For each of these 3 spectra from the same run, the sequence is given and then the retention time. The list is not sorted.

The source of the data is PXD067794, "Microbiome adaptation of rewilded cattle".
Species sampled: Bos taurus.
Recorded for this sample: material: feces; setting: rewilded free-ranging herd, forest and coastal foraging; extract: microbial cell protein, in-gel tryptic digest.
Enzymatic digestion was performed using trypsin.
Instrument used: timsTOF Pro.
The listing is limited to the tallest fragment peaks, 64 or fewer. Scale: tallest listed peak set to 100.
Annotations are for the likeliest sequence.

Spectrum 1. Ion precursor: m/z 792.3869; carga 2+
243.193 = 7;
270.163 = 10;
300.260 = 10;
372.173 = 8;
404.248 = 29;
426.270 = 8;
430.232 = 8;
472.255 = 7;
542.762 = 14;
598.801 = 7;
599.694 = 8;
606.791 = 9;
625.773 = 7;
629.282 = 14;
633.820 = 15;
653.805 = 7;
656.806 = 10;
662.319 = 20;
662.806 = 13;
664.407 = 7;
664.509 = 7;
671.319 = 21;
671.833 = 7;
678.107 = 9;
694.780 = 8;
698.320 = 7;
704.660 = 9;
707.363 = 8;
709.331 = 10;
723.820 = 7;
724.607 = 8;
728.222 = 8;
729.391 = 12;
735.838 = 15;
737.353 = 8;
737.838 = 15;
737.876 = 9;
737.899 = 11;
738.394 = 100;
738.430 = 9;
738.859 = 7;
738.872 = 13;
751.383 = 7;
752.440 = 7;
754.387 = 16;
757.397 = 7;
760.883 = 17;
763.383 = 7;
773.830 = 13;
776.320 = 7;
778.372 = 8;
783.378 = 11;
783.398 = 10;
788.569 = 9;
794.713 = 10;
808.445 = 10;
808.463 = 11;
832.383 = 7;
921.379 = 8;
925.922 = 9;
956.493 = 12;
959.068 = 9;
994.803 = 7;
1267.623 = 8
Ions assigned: 404.25 y4 | 664.41 y6 +FL | 808.46 y8 +GS | 542.76 y10++ +EM(ox) | 606.79 y11++ +Q | 671.32 y12++ +E | 735.84 y13++ +E | 372.17 b3 +IEE | 629.28 b5 +QE | 776.32 b6 +M(ox) | 662.32 y12-H2O++ | 662.81 y12-NH3++ | 783.38 precursor-H2O++
Proposed sequence: IEEQEM(ox)GSFLSVAK
Match probability: 0.99
Recorded at 38.6 min

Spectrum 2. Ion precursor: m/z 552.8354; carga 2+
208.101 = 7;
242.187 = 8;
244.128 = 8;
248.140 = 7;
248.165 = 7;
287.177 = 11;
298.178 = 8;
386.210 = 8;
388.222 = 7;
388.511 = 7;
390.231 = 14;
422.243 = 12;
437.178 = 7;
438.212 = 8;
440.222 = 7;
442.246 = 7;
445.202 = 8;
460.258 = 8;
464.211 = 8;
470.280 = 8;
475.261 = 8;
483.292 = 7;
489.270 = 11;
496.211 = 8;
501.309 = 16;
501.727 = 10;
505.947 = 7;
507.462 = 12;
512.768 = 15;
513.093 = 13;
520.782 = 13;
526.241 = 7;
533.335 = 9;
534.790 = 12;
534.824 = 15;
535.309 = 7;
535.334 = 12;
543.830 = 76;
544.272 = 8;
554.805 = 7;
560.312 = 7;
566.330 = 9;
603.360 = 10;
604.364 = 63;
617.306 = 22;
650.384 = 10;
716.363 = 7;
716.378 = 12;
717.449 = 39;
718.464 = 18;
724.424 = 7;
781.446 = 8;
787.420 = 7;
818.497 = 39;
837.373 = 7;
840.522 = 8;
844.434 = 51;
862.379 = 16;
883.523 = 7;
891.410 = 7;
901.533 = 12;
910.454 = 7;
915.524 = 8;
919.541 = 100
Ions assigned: 248.17 y2 +TK | 604.36 y6 | 717.45 y7 +L | 818.50 y8 +T | 919.54 y9 +T | 287.18 b3 +GKT | 388.22 b4 +T | 501.31 b5 +L | 901.53 y9-H2O | 483.29 b5-H2O | 543.83 precursor-H2O++ | 244.13 internal TAA
Proposed sequence: GKTTLTAAITK
Match probability: 0.98
Recorded at 15.7 min

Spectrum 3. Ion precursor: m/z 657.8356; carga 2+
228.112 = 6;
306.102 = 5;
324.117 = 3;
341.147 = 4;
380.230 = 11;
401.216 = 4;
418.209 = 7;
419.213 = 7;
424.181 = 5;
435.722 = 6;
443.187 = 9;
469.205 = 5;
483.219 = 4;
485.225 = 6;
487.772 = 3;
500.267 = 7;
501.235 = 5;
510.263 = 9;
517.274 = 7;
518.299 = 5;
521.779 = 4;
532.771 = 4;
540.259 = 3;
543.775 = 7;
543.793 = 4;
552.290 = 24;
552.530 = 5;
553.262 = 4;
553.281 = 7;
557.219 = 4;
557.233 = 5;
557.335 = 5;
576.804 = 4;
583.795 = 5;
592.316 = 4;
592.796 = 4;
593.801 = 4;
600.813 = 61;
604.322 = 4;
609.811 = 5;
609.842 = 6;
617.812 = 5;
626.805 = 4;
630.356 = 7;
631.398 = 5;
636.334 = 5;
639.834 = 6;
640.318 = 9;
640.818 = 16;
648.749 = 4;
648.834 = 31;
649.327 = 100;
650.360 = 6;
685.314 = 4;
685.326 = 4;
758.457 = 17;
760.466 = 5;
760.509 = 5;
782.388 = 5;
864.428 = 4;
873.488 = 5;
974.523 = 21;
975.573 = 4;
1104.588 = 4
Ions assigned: 418.21 y3 +NER | 517.27 y4 +V | 630.36 y5 +L | 758.46 y6 +K | 873.49 y7 +D | 974.52 y8 +T | 487.77 y8++ | 552.29 y9++ +Q(deam) | 600.81 y10++ +P | 341.15 b3 +NPQ(deam) | 557.22 b5 +TD | 685.31 b6 +K | 543.78 y9-NH3++ | 324.12 b3-NH3 | 424.18 b4-H2O | 648.83 precursor-H2O++ | 649.33 precursor-NH3++
Proposed sequence: NPQ(deam)TDKLVNER
Match probability: 0.99
Recorded at 13.6 min